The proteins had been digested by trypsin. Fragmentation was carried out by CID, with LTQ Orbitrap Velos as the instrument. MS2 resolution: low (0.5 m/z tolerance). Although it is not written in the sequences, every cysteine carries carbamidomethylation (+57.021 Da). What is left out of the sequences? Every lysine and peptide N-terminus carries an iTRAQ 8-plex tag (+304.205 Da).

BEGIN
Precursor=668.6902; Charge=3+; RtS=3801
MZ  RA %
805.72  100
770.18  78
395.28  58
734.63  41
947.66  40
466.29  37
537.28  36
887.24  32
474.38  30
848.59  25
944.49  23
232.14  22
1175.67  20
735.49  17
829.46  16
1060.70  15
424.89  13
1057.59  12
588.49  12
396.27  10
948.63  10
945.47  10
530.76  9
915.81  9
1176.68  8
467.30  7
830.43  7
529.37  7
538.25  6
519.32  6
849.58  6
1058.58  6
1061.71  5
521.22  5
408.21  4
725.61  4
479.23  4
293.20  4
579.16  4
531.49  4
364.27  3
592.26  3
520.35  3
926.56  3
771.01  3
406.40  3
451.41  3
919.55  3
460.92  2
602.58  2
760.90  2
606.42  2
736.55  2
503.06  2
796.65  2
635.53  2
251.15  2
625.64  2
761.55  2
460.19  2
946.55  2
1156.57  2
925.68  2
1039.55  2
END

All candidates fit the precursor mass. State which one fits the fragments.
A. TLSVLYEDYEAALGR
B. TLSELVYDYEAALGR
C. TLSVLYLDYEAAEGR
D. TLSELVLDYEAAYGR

Final answer: D, TLSELVLDYEAAYGR.

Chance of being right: 0.99
Fragment annotation:
805.72	b(12)^2+
770.18	b(11)^2+
395.28	y(3)
734.63	b(10)^2+
947.66	b(6)
466.29	y(4)
537.28	y(5)
887.24	b(13)^2+
474.38	b(6)^2+
848.59	b(5)
944.49	y(8)
232.14	y(2)
1175.67	b(8)
829.46	y(7)
1060.70	b(7)
424.89	b(5)^2+
1057.59	y(9)
588.49	b(8)^2+ or b(3)-H2O
396.27	y(3) M+1
948.63	b(6) M+1
945.47	y(8) M+1
530.76	b(7)^2+
915.81	b(14)^2+
1176.68	b(8) M+1
467.30	y(4) M+1
830.43	y(7) M+1
529.37	y(9)^2+
538.25	y(5) M+1
849.58	b(5) M+1
1058.58	y(9) M+1
1061.71	b(7) M+1
725.61	b(10)-H2O^2+
606.42	b(3)
796.65	b(12)-H2O^2+
635.53	y(11)^2+
1156.57	y(10)